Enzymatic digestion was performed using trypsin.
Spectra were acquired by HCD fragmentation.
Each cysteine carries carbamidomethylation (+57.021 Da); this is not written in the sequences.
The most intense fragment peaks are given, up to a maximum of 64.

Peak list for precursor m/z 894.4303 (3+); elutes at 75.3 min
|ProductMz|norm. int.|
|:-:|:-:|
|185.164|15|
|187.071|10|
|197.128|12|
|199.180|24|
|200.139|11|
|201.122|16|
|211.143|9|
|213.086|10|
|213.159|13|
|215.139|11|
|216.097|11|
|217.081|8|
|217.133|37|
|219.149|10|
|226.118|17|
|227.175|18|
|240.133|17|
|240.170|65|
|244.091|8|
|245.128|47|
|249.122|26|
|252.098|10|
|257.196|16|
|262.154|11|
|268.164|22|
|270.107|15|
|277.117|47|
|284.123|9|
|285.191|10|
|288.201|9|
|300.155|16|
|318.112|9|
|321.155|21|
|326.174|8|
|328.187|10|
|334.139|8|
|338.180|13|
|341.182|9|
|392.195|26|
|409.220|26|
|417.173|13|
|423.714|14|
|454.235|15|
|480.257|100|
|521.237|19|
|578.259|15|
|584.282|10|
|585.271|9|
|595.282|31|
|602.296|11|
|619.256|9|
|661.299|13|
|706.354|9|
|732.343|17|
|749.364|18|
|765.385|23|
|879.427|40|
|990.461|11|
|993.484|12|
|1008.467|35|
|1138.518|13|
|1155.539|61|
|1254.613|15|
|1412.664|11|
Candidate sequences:
#1 K(+43.01)IADMFPFFEGTVFENGIDAAYR | 60%
#2 (+43.01)-KIADMFPFFEGTVFENGIDAAYR | 30%
The site of the modification is ambiguous.
Peak assignments for the first candidate:
y2	338.180
y3	409.220
y4	480.257
y5	595.282
y7	765.385
y8	879.427
y9	1008.467
y10	1155.539
y11	1254.613
y13	1412.664
b2	285.191
b5	602.296
b6	749.364
b7++	423.714
b8	993.484
y2-NH3	321.155
y3-NH3	392.195
y5-NH3	578.259
y9-H2O	990.461
y10-NH3	1138.518
b2-NH3	268.164
b4-NH3	454.235
b5-H2O	584.282
b5-NH3	585.271
b6-NH3	732.343
a2	257.196
AD internal	187.071
TV internal	201.122
EN-CO internal	216.097
FP-CO internal	217.133
EN internal	244.091
FP internal	245.128
FE-CO internal	249.122
FE internal	277.117
IAD internal	300.155
ADM internal	318.112
FEG internal	334.139
PFFE internal	521.237